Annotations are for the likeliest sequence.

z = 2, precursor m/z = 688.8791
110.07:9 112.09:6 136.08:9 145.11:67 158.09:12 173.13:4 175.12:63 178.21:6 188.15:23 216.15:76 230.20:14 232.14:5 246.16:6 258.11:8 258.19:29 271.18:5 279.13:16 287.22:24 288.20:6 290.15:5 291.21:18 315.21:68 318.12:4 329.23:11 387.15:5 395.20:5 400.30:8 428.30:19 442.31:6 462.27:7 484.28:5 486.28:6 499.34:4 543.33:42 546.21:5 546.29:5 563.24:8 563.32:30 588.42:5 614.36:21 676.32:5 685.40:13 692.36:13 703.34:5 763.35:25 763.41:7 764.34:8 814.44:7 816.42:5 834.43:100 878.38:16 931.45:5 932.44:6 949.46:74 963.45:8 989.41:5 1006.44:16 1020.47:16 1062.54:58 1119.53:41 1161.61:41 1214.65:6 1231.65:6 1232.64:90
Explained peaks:
R-NH3 immonium	112.09
cleaved tag	145.11
y1-NH3	158.09
y1	175.12
a1	188.15
b1	216.15
int DAA	258.11
y2-NH3	271.18
a2	287.22
y2	288.20
b2	315.21
int DAAE	387.15
a3	400.30
b3	428.30
y4	462.27
b4	543.33
y5-NH3	546.29
y5	563.32
b5	614.36
b6	685.40
y6	692.36
b7	814.44
y8-H2O	816.42
y8	834.43
y9-H2O	931.45
y9-NH3	932.44
y9	949.46
y10	1062.54
y11	1161.61
Candidate: (itraq4)-AVIDAAETSSLR
How sure: confident, 99%
Mods: an iTRAQ 4-plex tag on the N-terminus
Precursor mass error: +0.5 ppm
Explained intensity: 65%
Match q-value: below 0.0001
Protein: E3 ubiquitin/ISG15 ligase TRIM25 (Trim25, Q61510)
Precursor neutral mass: 1375.744 Da
Order not fixed by the main ion series: none

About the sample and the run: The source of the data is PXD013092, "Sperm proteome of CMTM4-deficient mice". The material is from Mus musculus. Sample conditions: material: sperm; itraq mix: Cmtm4 knockout and wild type. Cleavage enzyme: trypsin. Tandem mass spectra were obtained on Q Exactive.